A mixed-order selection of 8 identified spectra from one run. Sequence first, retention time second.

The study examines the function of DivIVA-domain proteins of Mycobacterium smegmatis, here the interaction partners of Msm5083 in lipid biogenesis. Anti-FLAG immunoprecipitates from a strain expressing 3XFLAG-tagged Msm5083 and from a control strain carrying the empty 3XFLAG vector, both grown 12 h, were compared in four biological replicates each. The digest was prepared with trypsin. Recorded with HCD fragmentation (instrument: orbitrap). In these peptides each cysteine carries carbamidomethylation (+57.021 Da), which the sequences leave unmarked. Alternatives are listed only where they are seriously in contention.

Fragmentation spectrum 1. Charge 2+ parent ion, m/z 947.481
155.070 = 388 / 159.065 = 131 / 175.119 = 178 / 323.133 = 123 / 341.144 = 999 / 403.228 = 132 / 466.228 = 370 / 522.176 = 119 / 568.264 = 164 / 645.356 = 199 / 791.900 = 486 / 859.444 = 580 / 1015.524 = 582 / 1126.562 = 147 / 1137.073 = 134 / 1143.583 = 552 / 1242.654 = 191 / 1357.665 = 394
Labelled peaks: {"175.119": "y_1", "341.144": "internal-PGAD", "403.228": "y_3", "466.228": "b_5", "568.264": "internal-PGADVQ", "645.356": "y_5", "791.900": "y_15++", "859.444": "y_7", "1015.524": "y_9", "1126.562": "y_10-NH3", "1143.583": "y_10", "1242.654": "y_11", "1357.665": "y_12"}
ID: (-17.03)-QLSPGADVQGVVDELVER
Confidence: secure
RT: 108.6 min

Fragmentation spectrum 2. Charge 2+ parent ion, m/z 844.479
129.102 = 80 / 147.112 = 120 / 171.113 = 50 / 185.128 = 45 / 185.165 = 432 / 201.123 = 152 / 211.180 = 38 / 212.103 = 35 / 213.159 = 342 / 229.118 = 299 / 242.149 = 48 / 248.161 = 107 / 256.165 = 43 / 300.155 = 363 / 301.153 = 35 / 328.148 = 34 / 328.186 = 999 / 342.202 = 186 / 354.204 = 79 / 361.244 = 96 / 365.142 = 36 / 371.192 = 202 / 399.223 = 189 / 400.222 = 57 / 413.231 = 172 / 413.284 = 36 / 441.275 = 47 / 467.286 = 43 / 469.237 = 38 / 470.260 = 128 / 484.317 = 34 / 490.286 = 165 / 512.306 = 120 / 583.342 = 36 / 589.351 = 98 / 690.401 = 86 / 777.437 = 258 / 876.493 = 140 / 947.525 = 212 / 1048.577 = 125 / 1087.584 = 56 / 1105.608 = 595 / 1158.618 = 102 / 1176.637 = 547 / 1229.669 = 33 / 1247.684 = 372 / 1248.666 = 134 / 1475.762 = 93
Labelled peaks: {"129.102": "y_1-H2O", "147.112": "y_1", "171.113": "internal-AV", "185.128": "internal-LA", "185.165": "a_2", "201.123": "internal-TV", "213.159": "b_2", "229.118": "internal-LD", "248.161": "y_2", "256.165": "internal-LAA", "300.155": "internal-DLA", "328.186": "b_3", "342.202": "internal-LDL", "361.244": "y_3", "371.192": "internal-DLAA", "441.275": "b_4", "490.286": "y_4", "512.306": "b_5", "583.342": "b_6", "589.351": "y_5", "690.401": "y_6", "777.437": "y_7", "876.493": "y_8", "947.525": "y_9", "1048.577": "y_10", "1087.584": "y_11-H2O", "1105.608": "y_11", "1158.618": "y_12-H2O", "1176.637": "y_12", "1229.669": "y_13-H2O", "1247.684": "y_13"}
ID: VLDLAAGTAVSTVELTK
Confidence: secure
RT: 84.5 min

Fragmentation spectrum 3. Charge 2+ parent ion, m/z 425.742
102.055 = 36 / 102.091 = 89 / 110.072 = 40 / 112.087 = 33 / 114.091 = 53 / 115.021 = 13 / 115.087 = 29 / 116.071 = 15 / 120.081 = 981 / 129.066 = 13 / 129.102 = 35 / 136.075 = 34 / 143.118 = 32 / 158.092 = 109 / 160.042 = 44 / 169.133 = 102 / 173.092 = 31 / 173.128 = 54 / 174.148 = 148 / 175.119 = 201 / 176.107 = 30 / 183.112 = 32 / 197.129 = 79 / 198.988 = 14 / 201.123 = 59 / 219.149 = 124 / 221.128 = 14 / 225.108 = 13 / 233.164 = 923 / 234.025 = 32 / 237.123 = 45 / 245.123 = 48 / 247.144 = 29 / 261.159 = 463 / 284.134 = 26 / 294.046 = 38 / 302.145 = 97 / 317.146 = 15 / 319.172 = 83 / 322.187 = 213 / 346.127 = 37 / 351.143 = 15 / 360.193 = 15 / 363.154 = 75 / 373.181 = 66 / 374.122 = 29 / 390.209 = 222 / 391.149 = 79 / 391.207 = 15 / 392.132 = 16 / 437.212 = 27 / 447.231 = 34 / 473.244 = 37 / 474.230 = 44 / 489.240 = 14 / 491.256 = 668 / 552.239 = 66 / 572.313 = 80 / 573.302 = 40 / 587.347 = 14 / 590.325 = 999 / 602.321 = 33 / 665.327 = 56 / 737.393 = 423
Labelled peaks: {"112.087": "imm. R-NH3", "120.081": "imm. F", "129.066": "internal-AG", "158.092": "y_1-NH3", "173.092": "internal-TA", "173.128": "internal-VT-CO", "175.119": "y_1", "183.112": "internal-VT-H2O", "201.123": "internal-VT", "219.149": "internal-FV-CO", "233.164": "a_2", "245.123": "y_2-NH3", "247.144": "internal-FV", "261.159": "b_2", "302.145": "y_3-NH3", "317.146": "internal-TAGS", "319.172": "y_3", "360.193": "y_7-H2O++", "373.181": "y_4-NH3", "390.209": "y_4", "473.244": "y_5-H2O", "474.230": "y_5-NH3", "491.256": "y_5", "572.313": "y_6-H2O", "573.302": "y_6-NH3", "590.325": "y_6", "737.393": "y_7"}
ID: IFVTAGSR
Confidence: secure
RT: 29.7 min

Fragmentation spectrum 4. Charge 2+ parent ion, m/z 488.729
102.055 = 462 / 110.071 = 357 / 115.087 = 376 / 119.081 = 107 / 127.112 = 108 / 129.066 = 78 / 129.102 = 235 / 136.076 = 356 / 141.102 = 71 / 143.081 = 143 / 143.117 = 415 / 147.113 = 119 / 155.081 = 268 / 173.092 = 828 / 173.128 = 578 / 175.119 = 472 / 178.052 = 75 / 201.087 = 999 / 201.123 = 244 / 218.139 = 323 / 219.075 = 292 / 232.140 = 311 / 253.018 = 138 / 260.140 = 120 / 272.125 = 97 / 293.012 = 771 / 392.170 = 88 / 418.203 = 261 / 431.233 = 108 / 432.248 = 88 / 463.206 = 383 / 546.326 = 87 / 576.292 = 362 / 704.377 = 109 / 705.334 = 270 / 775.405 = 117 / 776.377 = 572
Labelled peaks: {"102.055": "imm. E", "173.092": "a_2", "175.119": "y_1", "201.087": "b_2", "232.140": "y_2", "272.125": "b_3", "392.170": "y_3", "463.206": "y_4", "576.292": "y_5", "705.334": "y_6", "776.377": "y_7"}
ID: AEAEIACGR
Confidence: secure
RT: 16.9 min

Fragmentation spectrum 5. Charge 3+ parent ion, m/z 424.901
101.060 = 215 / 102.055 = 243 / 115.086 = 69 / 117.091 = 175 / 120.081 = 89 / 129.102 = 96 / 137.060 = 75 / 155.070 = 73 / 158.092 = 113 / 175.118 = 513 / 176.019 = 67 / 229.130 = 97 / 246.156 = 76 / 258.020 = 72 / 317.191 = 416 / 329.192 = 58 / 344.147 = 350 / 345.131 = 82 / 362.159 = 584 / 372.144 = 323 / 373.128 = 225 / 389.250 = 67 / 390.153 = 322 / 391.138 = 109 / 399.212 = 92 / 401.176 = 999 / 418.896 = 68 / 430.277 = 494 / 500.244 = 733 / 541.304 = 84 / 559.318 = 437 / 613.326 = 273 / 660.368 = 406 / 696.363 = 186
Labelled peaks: {"102.055": "imm. E", "158.092": "y_1-NH3", "175.118": "y_1", "229.130": "y_2-NH3", "246.156": "y_2", "317.191": "y_3", "401.176": "b_3", "418.896": "precursor-H2O+++", "430.277": "y_4", "500.244": "b_4", "541.304": "y_5-H2O", "559.318": "y_5", "613.326": "b_5", "660.368": "y_6", "696.363": "b_6-H2O"}
ID: REDVLTELAAR
Confidence: secure
RT: 53.6 min

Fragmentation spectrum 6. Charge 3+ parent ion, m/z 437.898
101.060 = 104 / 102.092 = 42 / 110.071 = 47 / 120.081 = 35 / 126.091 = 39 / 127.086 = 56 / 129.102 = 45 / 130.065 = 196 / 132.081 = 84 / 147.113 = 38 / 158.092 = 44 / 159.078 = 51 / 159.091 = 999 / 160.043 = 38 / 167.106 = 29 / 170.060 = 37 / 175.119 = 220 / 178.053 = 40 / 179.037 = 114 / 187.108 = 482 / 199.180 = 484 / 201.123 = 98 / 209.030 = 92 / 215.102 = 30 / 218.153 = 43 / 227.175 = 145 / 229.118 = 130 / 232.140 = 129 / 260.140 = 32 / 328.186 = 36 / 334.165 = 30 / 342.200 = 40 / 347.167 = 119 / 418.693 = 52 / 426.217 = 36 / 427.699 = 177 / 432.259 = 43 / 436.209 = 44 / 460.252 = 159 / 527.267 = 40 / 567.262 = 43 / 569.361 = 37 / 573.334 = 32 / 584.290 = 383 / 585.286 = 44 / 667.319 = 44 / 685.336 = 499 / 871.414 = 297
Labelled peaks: {"110.071": "imm. H", "158.092": "y_1-NH3", "159.091": "imm. W", "175.119": "y_1", "187.108": "internal-DV-CO", "199.180": "a_2", "201.123": "internal-LD-CO", "215.102": "internal-DV", "227.175": "b_2", "229.118": "internal-LD", "328.186": "internal-LDV", "334.165": "y_6-H2O++", "342.200": "b_3", "426.217": "y_3", "427.699": "y_7-NH3++", "436.209": "y_7++", "527.267": "y_4", "567.262": "y_5-NH3", "584.290": "y_5", "667.319": "y_6-H2O", "685.336": "y_6", "871.414": "y_7"}
ID: LLDVWTGTNHR
Confidence: secure
RT: 52.0 min

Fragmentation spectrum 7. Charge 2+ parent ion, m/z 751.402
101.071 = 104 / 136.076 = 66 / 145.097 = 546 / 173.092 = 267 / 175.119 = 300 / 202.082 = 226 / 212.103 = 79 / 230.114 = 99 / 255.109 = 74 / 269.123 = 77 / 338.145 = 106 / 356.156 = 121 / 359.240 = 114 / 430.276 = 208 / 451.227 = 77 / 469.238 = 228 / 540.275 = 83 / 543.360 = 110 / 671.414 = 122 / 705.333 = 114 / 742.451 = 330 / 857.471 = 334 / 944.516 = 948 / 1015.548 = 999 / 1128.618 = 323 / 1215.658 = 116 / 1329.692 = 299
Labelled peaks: {"101.071": "imm. Q", "145.097": "a_2", "173.092": "b_2", "175.119": "y_1", "202.082": "internal-GGS", "212.103": "b_3-H2O", "230.114": "b_3", "269.123": "b_4-H2O", "356.156": "b_5-H2O", "359.240": "y_3", "430.276": "y_4", "469.238": "b_6-H2O", "540.275": "b_7-H2O", "543.360": "y_5", "671.414": "y_6", "742.451": "y_7", "857.471": "y_8", "944.516": "y_9", "1015.548": "y_10", "1128.618": "y_11", "1215.658": "y_12", "1329.692": "y_14"}
ID: TAGGSLASDAQLAALR
Confidence: secure
RT: 64.8 min

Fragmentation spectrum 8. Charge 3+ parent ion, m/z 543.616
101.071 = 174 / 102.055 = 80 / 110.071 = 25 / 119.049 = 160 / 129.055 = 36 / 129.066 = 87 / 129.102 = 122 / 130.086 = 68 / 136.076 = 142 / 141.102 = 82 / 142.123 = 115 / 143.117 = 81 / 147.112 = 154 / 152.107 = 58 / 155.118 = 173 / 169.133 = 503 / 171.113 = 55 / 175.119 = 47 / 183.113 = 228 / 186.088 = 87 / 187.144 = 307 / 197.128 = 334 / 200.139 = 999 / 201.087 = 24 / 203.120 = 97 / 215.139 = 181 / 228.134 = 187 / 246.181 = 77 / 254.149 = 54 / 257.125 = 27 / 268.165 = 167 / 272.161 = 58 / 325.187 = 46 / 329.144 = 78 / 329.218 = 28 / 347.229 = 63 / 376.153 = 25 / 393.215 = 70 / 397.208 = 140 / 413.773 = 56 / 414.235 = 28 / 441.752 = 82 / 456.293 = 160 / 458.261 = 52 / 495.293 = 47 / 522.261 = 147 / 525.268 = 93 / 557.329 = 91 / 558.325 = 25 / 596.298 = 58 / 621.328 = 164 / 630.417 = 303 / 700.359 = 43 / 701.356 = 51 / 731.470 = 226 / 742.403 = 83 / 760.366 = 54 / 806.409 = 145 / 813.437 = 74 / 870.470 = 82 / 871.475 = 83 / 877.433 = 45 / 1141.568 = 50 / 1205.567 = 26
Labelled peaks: {"101.071": "imm. Q", "102.055": "imm. E", "129.102": "y_1-H2O", "130.086": "y_1-NH3", "147.112": "y_1", "200.139": "a_2", "228.134": "b_2", "246.181": "y_2", "257.125": "internal-QAG", "268.165": "internal-PVA", "325.187": "b_3", "329.144": "internal-AEQ", "329.218": "y_3-CH4SO", "376.153": "internal-VEM(+15.99)", "393.215": "y_3", "397.208": "internal-PVAE", "458.261": "y_4-CH4SO", "495.293": "b_5", "522.261": "y_4", "525.268": "internal-PVAEQ", "557.329": "y_5-CH4SO", "621.328": "y_5", "701.356": "y_13++", "742.403": "y_7-CH4SO", "806.409": "y_7", "877.433": "y_8", "1205.567": "y_11"}
ID: NLPVAEQAGQVEM(+15.99)VK
Confidence: secure
Probable second peptide in the scan: ITGIEDPALR, charge 2, m/z 542.80; its peaks: y_1 175.119, b_2 215.139, b_3 272.161, y_4 456.293, y_6 700.359, y_8 870.470
RT: 50.2 min